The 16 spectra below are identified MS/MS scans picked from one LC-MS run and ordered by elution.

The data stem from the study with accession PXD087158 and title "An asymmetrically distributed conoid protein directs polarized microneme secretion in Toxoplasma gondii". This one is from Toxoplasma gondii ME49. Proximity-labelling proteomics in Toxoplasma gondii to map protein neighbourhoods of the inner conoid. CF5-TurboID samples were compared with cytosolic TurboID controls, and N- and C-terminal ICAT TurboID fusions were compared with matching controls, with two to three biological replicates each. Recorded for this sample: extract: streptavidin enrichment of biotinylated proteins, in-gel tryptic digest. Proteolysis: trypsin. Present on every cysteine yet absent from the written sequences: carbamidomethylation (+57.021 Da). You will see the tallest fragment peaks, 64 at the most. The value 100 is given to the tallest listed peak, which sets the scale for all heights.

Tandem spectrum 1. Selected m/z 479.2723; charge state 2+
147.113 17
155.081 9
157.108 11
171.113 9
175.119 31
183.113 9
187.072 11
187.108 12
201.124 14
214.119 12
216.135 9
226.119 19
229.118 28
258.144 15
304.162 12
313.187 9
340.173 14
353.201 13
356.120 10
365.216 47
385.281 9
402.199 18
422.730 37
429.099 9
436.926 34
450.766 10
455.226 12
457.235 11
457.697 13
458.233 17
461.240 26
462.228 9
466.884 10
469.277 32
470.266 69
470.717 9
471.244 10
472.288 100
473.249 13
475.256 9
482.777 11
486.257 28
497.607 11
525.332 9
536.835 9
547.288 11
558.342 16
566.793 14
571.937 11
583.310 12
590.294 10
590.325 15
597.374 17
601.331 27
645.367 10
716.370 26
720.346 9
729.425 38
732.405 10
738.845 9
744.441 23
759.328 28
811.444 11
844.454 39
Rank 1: IDKEPSLR
How sure: 99%
Backbone bonds with an ion: 6 of 7
Protein match: Phosphatidylserine decarboxylase proenzyme, mitochondrial (TGME49_225550, S8F0R8)
Protein's organism: Toxoplasma gondii
Peak annotations:
157.108: y1-H2O
175.119: y1
201.124: a2
229.118: b2
258.144: internal-KE
365.216: y6++
422.730: y7++
470.266: parent-H2O++
472.288: y4
486.257: b4
583.310: b5
601.331: y5
729.425: y6
844.454: y7

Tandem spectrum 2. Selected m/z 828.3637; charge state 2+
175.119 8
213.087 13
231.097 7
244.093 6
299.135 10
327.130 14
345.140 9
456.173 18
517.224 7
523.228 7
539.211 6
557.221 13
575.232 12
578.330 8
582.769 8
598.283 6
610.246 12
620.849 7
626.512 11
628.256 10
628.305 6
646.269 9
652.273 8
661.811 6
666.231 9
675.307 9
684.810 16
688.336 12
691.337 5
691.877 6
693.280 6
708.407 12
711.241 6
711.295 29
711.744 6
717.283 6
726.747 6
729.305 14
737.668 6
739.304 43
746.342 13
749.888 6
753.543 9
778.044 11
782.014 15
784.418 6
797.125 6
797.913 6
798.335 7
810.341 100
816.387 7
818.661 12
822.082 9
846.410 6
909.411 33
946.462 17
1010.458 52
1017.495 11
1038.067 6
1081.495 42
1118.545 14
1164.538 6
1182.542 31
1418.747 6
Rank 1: ETGGETATVASEGM[Oxidation]GSR
How sure: 99%
Backbone bonds with an ion: 12 of 16
Protein match: Transmembrane protein (TGME49_311230, A0A125YPQ0)
Protein's organism: Toxoplasma gondii
Peak annotations:
175.119: y1
213.087: b2-H2O
231.097: b2
244.093: internal-GGE
327.130: b4-H2O
345.140: b4
456.173: b5-H2O
523.228: y5
557.221: b6-H2O
575.232: b6
582.769: y12-H2O++
628.256: b7-H2O
646.269: b7
652.273: y6
675.307: y7-CH4SO
684.810: y14++
729.305: b8-H2O
739.304: y7
746.342: y8-CH4SO
810.341: y8
909.411: y9
946.462: y10-CH4SO
1010.458: y10
1017.495: y11-CH4SO
1081.495: y11
1118.545: y12-CH4SO
1164.538: y12-H2O
1182.542: y12

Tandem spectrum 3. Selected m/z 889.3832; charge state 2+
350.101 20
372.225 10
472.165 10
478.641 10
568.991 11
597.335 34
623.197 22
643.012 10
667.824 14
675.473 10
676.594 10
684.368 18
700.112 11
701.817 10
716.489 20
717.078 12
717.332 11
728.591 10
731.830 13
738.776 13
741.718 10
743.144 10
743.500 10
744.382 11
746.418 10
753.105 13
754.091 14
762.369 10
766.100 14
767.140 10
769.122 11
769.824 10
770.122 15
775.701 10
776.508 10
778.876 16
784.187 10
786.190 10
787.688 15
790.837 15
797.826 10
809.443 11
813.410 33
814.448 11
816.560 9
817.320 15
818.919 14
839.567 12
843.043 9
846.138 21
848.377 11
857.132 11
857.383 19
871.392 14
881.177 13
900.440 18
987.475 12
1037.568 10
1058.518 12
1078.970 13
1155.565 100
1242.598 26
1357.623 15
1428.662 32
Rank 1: DSM[Oxidation]ADSPASSESPAGPQK
How sure: 99%
Backbone bonds with an ion: 11 of 17
Protein match: Ubiquitin specific protease 39 isoform 2, putative (TGME49_294360, A0A125YRG5)
Protein's organism: Toxoplasma gondii
Peak annotations:
350.101: b3
372.225: y3
472.165: b5-CH4SO
597.335: y6
623.197: b6
684.368: y7
813.410: y8
857.383: parent-CH4SO++
900.440: y9
987.475: y10
1058.518: y11
1155.565: y12
1242.598: y13
1357.623: y14
1428.662: y15

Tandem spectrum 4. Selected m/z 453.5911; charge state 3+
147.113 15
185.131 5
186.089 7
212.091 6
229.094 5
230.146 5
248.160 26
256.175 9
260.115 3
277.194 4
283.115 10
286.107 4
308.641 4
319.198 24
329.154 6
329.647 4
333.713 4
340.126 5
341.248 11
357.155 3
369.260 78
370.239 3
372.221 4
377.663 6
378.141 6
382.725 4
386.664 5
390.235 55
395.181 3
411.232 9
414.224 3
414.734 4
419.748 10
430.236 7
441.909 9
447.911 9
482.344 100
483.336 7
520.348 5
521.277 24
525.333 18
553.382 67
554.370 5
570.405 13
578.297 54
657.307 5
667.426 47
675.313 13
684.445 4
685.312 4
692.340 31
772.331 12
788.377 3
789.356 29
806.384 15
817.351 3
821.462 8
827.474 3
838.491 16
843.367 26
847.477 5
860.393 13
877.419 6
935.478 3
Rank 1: RVLIANNGMAATK
How sure: 99%
Backbone bonds with an ion: 11 of 12
Protein match: Acetyl-CoA carboxylase ACC1 (ACC1, S8FE00)
Protein's organism: Toxoplasma gondii
Peak annotations:
147.113: y1
185.131: b3++
186.089: internal-AN
229.094: internal-NN
248.160: y2
256.175: b2
277.194: b5++
319.198: y3
369.260: b3
372.221: y4-H2O
382.725: b7-NH3++
390.235: y4
395.181: y8-NH3++
411.232: b8-NH3++
419.748: b8++
447.911: parent-NH3+++
482.344: b4
521.277: y5
553.382: b5
578.297: y6
667.426: b6
675.313: y7-NH3
692.340: y7
788.377: y8-H2O
789.356: y8-NH3
806.384: y8
821.462: b8-NH3
838.491: b8
860.393: y9-NH3
877.419: y9

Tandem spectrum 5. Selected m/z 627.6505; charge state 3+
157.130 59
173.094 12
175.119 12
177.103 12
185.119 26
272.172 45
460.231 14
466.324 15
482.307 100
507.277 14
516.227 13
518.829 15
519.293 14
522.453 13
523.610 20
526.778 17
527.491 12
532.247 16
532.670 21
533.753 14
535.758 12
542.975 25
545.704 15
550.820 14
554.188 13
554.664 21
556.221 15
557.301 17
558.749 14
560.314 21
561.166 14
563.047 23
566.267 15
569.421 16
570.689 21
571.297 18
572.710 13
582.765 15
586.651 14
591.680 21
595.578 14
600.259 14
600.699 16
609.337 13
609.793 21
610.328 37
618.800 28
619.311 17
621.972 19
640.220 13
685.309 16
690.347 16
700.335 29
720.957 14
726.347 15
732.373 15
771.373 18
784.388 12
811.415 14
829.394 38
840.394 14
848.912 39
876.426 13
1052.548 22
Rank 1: ALEEKEEPGSSNQPLPR
How sure: 90%
Backbone bonds with an ion: 7 of 16
Protein match: Uncharacterized protein (TGME49_271178, A0A125YHH2)
Protein's organism: Toxoplasma gondii
Peak annotations:
175.119: y1
272.172: y2
482.307: y4
516.227: internal-EEKE
526.778: y10++
535.758: b10++
621.972: parent-NH3+++
784.388: y14++
829.394: b7
840.394: y15-NH3++
848.912: y15++
1052.548: y10

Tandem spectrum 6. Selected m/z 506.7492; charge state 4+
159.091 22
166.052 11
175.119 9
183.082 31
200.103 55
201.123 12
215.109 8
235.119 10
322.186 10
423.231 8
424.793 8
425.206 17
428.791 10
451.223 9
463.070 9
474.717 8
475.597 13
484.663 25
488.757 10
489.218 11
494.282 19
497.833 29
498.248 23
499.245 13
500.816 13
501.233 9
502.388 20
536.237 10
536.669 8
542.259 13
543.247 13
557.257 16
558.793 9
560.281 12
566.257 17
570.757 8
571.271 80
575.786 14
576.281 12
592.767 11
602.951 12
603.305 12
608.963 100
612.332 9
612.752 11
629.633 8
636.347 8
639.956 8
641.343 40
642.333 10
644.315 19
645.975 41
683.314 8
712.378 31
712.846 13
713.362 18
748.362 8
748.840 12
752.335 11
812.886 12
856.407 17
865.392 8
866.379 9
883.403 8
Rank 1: AQLSEAHHATEHAFATFR
How sure: 99%
Backbone bonds with an ion: 12 of 17
Protein match: Surface antigen repeat-containing protein (TGME49_213392, S8GRL1)
Protein's organism: Toxoplasma gondii
Peak annotations:
175.119: y1
200.103: b2
201.123: internal-LS
322.186: y2
423.231: y3
499.245: y13+++
542.259: y14+++
571.271: y15+++
575.786: y10++
608.963: y16+++
641.343: y5
644.315: y11++
683.314: b13-H2O++
712.378: y6
712.846: y12++
748.362: y13++
812.886: y14++
856.407: y15++

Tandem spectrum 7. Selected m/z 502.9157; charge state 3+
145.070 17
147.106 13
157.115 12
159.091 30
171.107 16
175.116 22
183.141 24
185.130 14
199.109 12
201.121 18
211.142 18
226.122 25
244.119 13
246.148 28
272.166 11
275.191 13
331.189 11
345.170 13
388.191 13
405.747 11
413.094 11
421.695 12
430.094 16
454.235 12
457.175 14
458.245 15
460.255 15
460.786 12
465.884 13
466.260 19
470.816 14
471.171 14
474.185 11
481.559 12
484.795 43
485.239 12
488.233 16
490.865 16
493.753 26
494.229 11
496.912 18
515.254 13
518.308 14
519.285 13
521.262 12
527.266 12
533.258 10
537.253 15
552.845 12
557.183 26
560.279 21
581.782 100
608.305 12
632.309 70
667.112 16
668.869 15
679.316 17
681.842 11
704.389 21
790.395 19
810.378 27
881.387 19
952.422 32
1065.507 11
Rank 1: GSVTPLAAMCDEKK
How sure: 99%
Backbone bonds with an ion: 7 of 13
Protein match: proline--tRNA ligase (TGME49_219850, S8G8I1)
Protein's organism: Toxoplasma gondii
Peak annotations:
226.122: b3-H2O
496.912: parent-H2O+++
533.258: y9++
581.782: y10++
632.309: y11++
679.316: y5
681.842: y12++
881.387: y7
952.422: y8
1065.507: y9

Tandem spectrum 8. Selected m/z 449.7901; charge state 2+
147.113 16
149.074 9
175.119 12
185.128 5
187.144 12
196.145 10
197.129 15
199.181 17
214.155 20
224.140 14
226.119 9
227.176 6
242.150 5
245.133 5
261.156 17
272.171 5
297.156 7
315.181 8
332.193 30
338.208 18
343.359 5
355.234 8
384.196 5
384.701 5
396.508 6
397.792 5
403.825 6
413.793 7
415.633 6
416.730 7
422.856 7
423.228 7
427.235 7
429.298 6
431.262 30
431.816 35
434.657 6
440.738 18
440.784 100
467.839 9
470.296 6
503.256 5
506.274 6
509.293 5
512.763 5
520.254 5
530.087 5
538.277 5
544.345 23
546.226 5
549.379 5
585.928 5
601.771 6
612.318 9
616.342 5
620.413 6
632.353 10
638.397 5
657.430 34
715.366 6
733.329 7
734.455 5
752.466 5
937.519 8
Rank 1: QLLLVANK
How sure: 99%
Backbone bonds with an ion: 6 of 7
Protein match: Leucine rich repeat protein (TGME49_313370, A0A125YQX7)
Protein's organism: Toxoplasma gondii
Peak annotations:
147.113: y1
199.181: internal-LL-CO
214.155: a2
224.140: b2-H2O
227.176: internal-LL
242.150: b2
261.156: y2
332.193: y3
338.208: b3-NH3
355.234: b3
431.262: y4
440.784: parent-H2O++
544.345: y5
549.379: b5-H2O
620.413: b6-H2O
657.430: y6
734.455: b7-H2O
752.466: b7

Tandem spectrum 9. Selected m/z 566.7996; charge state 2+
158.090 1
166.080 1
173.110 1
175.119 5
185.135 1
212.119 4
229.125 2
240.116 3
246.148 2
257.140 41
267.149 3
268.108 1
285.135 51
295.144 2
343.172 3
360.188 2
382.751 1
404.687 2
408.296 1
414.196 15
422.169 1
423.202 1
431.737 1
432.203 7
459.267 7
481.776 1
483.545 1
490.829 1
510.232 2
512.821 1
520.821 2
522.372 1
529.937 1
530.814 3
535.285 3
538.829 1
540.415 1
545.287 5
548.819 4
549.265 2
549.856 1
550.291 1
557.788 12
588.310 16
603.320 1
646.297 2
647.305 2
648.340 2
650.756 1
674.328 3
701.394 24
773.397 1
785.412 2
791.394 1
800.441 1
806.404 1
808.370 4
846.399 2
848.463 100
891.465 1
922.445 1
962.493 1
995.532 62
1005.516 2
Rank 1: HFFIEVNAR
How sure: 99%
Backbone bonds with an ion: 7 of 8
Protein match: pyruvate carboxylase (TGME49_284190, S8F846)
Protein's organism: Toxoplasma gondii
Peak annotations:
158.090: y1-NH3
175.119: y1
257.140: a2
267.149: internal-FF-CO
285.135: b2
295.144: internal-FF
343.172: y3-NH3
414.196: b3-H2O
432.203: b3
459.267: y4
545.287: b4
557.788: parent-H2O++
588.310: y5
674.328: b5
701.394: y6
773.397: b6
848.463: y7
995.532: y8

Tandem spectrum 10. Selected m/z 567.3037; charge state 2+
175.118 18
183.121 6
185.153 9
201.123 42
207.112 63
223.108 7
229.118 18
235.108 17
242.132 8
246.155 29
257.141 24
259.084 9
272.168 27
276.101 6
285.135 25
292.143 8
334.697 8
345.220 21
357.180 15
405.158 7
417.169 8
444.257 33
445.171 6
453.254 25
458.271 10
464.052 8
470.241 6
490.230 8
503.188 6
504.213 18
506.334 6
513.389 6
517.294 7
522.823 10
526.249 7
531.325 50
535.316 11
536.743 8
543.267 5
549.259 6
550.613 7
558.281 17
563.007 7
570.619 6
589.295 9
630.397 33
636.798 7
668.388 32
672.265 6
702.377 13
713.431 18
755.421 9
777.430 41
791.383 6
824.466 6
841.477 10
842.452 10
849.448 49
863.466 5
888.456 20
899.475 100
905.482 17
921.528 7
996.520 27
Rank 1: DLQM[Oxidation]VSVGLR
How sure: 99%
Backbone bonds with an ion: 6 of 9
Protein match: Prohibitin (TGME49_243950, A0A125YRG3)
Protein's organism: Toxoplasma gondii
Peak annotations:
175.118: y1
201.123: a2
229.118: b2
345.220: y3
357.180: b3
453.254: y8++
504.213: b4
531.325: y5
630.397: y6
713.431: y7-CH4SO
777.430: y7
888.456: y8-NH3
905.482: y8

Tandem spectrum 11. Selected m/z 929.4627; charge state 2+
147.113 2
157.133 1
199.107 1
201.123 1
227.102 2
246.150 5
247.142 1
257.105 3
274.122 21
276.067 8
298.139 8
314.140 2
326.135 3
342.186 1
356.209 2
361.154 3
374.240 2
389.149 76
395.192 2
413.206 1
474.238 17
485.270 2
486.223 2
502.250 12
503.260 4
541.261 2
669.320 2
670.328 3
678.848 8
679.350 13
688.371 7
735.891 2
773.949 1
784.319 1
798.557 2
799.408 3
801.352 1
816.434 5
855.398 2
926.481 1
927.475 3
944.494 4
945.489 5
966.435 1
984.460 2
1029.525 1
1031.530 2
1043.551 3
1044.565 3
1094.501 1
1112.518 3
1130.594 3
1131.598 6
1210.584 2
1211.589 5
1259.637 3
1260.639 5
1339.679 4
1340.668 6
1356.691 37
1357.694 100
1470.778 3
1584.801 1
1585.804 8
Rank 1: LCDIPESVQQWQQVK
How sure: 99%
Backbone bonds with an ion: 10 of 14
Protein match: HTH La-type RNA-binding domain-containing protein (TGME49_268950, S8G965)
Protein's organism: Toxoplasma gondii
Peak annotations:
147.113: y1
199.107: internal-PE-CO
227.102: internal-PE
274.122: b2
276.067: internal-CD
361.154: a3
374.240: y3
389.149: b3
485.270: y4-NH3
541.261: internal-PESVQ
669.320: internal-PESVQQ
678.848: y11++
688.371: y5
799.408: y6-NH3
816.434: y6
927.475: y7-NH3
944.494: y7
1130.594: y9
1259.637: y10
1356.691: y11
1584.801: y13

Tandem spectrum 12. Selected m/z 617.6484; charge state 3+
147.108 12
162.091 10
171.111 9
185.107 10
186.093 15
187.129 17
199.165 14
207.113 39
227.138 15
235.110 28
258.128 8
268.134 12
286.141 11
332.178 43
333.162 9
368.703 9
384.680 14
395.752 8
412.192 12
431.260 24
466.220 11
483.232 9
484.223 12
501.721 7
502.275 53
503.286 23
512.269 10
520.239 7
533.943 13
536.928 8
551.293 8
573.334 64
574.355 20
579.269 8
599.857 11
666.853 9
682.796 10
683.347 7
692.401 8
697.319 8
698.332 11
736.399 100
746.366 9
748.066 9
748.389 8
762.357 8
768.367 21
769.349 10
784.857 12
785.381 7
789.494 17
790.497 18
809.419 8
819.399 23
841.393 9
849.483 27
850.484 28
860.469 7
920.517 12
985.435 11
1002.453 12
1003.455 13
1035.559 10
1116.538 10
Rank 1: FSPSTPEANALYAAVGQK
How sure: 90%
Backbone bonds with an ion: 7 of 17
Protein match: STEEP1 domain-containing protein (TGME49_269410, S8EY60)
Protein's organism: Toxoplasma gondii
Peak annotations:
207.113: a2
235.110: b2
286.141: internal-PST
368.703: y7++
431.260: y4
520.239: b5
573.334: y6
736.399: y7
849.483: y8
850.484: y8 M+1
920.517: y9
985.435: b10-NH3
1002.453: b10
1003.455: b10 M+1

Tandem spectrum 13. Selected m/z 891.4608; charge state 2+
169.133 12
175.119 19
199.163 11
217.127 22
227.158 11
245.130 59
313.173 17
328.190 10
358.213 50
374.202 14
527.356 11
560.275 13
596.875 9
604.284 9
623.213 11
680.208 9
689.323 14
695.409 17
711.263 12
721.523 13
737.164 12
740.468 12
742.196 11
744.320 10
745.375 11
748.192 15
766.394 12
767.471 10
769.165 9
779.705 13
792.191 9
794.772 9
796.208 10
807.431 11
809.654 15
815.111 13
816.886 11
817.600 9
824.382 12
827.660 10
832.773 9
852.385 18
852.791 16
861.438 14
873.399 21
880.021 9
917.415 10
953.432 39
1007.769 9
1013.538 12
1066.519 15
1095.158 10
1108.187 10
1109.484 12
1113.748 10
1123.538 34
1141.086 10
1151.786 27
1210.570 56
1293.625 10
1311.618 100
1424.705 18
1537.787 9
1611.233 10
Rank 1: LMLITSGLTYEADAQR
How sure: 99%
Backbone bonds with an ion: 11 of 15
Protein match: Corepressor complex CRC230 (CRC230, S8EVD3)
Protein's organism: Toxoplasma gondii
Peak annotations:
175.119: y1
245.130: b2
358.213: b3
560.275: y5
689.323: y6
852.385: y7
953.432: y8
1066.519: y9
1123.538: y10
1210.570: y11
1311.618: y12
1424.705: y13
1537.787: y14

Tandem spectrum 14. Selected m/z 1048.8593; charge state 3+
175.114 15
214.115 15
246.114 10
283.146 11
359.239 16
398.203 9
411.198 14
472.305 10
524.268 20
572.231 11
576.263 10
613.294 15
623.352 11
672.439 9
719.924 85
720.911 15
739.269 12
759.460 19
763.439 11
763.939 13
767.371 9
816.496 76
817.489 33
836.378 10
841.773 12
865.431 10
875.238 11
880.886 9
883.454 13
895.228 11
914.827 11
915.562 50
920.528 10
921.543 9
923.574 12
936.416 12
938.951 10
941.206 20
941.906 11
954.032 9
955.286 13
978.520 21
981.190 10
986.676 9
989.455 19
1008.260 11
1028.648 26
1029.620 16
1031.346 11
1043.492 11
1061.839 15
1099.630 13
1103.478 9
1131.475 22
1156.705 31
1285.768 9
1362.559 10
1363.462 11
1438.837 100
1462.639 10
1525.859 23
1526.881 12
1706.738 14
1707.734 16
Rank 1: AAAPSSGAGDSCVSSGVSASPGGAGALVGSSLLALR
How sure: 90%
Backbone bonds with an ion: 13 of 35
Protein match: AP2 domain transcription factor AP2XI-2 (AP2XI2, A0A125YJB8)
Protein's organism: Toxoplasma gondii
Peak annotations:
359.239: y3
398.203: b5
411.198: internal-PGGAGA
613.294: b8
672.439: y6
719.924: y16++
763.439: y17++
763.939: y17++ M+1
816.496: y8
915.562: y9
920.528: y21++
1028.648: y10
1103.478: a13
1131.475: b13
1156.705: y12
1362.559: b16
1438.837: y16
1525.859: y17
1706.738: b20
1707.734: b20 M+1

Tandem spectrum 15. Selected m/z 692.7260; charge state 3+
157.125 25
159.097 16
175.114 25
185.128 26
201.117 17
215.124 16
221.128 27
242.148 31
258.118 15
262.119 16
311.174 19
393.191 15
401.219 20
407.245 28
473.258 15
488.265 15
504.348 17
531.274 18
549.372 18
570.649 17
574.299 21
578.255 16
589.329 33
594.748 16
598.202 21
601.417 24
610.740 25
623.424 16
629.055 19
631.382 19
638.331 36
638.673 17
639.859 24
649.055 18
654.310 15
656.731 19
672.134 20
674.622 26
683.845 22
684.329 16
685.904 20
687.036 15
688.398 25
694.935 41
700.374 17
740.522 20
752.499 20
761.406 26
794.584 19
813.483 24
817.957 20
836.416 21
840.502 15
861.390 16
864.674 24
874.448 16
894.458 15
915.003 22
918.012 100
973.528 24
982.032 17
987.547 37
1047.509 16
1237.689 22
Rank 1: LQSLLHFHIGEIVTALER
How sure: 90%
Backbone bonds with an ion: 8 of 17
Protein match: Splicing factor 3b, subunit 3, putative (TGME49_230960, A0A125YIG4)
Protein's organism: Toxoplasma gondii
Peak annotations:
242.148: b2
311.174: b3-H2O
589.329: y5
688.398: y6
761.406: y13++
817.957: y14++
918.012: y16++
973.528: y17-NH3++
982.032: y17++
987.547: y9
1237.689: y11

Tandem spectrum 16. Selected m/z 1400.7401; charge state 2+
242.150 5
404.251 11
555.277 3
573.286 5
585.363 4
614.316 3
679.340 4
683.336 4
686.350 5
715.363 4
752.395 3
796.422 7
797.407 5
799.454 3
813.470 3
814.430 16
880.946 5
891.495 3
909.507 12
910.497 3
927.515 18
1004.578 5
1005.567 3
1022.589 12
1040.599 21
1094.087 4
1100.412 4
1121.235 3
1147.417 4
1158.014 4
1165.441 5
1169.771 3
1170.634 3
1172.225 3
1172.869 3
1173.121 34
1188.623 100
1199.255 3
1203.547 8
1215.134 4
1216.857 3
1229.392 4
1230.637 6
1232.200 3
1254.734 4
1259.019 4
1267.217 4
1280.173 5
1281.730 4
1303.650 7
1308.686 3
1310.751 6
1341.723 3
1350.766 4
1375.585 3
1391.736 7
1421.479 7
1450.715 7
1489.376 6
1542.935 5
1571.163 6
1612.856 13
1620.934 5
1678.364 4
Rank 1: LQVDGTTVLLPNVFDPSELRSDVTGK
How sure: 90%
Backbone bonds with an ion: 12 of 25
Protein match: Acetyl-CoA carboxylase ACC1 (ACC1, S8FE00)
Protein's organism: Toxoplasma gondii
Peak annotations:
242.150: b2
404.251: y4
614.316: b6
715.363: b7
796.422: b8-H2O
797.407: b8-NH3
814.430: b8
880.946: y16++
909.507: b9-H2O
910.497: b9-NH3
927.515: b9
1022.589: b10-H2O
1040.599: b10
1094.087: y20++
1173.121: y22++
1188.623: y11
1230.637: y23++
1280.173: y24++
1303.650: y12
1350.766: b13
1391.736: parent-H2O++
1450.715: y13
1612.856: b15